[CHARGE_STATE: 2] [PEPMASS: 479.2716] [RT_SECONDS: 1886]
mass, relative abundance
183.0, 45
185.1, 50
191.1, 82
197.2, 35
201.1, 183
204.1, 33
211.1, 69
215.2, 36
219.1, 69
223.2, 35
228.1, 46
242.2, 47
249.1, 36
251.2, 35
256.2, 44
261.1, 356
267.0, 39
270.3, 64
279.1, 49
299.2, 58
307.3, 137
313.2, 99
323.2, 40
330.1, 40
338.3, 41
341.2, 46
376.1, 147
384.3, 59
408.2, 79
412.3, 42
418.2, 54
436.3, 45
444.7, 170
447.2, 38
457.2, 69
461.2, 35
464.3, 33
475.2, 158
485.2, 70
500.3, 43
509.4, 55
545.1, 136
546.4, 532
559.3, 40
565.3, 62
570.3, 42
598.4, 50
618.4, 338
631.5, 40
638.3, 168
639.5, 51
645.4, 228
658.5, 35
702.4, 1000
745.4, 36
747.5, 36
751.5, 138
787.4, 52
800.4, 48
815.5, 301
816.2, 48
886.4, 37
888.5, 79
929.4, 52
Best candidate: AALGVAVDGGK (prob. 99%)
Elemental formula: C41H72N12O14; Theoretical neutral mass: 956.5291 Da; From protein: Phosphoribosylformylglycinamidine synthase (Pfas, Q5SUR0); Residues: 792-802; Order taken from the database: G10-K11
Labelled peaks: 204.1 [y2]; 228.1 [a3]; 256.2 [b3]; 261.1 [y3]; 313.2 [b4]; 376.1 [y4]; 384.3 [a5]; 412.3 [b5]; 457.2 [y5-18]; 475.2 [y5]; 546.4 [y6]; 645.4 [y7]; 702.4 [y8]; 815.5 [y9]; 886.4 [y10]

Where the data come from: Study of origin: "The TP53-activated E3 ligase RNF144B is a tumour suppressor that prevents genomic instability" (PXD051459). Derived from Mus musculus. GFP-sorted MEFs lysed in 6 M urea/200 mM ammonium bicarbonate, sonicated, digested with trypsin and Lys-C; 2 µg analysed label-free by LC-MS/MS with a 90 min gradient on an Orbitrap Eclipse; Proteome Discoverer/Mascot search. Experimental condition: material: oncogene-expressing (E1A, HRas G12V) mouse embryonic fibroblasts; genotype: control shRNA (Renilla); medium: DMEM with 10% FBS. Proteins were cut into peptides with trypsin. How were the spectra acquired? On Orbitrap Eclipse, using HCD. MS2 resolution: low (0.5 m/z tolerance).